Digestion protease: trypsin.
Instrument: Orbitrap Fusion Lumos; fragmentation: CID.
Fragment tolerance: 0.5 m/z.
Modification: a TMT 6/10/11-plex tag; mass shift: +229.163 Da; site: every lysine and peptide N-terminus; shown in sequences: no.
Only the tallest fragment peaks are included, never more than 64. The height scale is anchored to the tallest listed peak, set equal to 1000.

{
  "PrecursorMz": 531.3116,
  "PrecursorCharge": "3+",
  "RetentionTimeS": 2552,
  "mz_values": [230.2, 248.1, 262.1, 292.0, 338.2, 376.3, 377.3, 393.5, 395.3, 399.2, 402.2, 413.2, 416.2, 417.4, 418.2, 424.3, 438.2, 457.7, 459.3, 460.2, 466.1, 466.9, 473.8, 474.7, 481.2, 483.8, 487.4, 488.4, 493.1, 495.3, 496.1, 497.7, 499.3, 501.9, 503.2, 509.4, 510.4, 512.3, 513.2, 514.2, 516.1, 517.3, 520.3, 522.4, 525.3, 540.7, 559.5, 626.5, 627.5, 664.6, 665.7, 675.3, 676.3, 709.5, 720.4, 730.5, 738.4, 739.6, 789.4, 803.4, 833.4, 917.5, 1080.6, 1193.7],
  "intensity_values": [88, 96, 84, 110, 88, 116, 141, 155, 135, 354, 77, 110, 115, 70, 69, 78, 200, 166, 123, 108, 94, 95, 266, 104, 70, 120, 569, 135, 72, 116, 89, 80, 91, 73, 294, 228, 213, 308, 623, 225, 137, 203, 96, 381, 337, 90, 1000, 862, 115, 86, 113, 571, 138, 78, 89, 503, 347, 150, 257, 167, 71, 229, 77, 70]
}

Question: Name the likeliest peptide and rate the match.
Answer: LLGLYQYLHSR
P(correct): 99%
Competing matches: -

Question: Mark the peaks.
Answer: 262.1 -> y2+, 338.2 -> y5++, 395.3 -> b5++, 399.2 -> y3+, 402.2 -> y6++, 459.3 -> b6++, 483.8 -> y7++, 495.3 -> b3-H2O+ or y4-NH3+, 512.3 -> y4+, 513.2 -> b3+, 514.2 -> b3+ isotope, 525.3 -> parent-H2O+++, 540.7 -> b7++ or y8++, 626.5 -> b4+, 627.5 -> b4+ isotope, 675.3 -> y5+, 676.3 -> y5+ isotope, 709.5 -> b10++, 789.4 -> b5+, 803.4 -> y6+, 917.5 -> b6+, 1080.6 -> b7+, 1193.7 -> b8+

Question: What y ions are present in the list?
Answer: y2, y3, y4, y5, y6 and y7.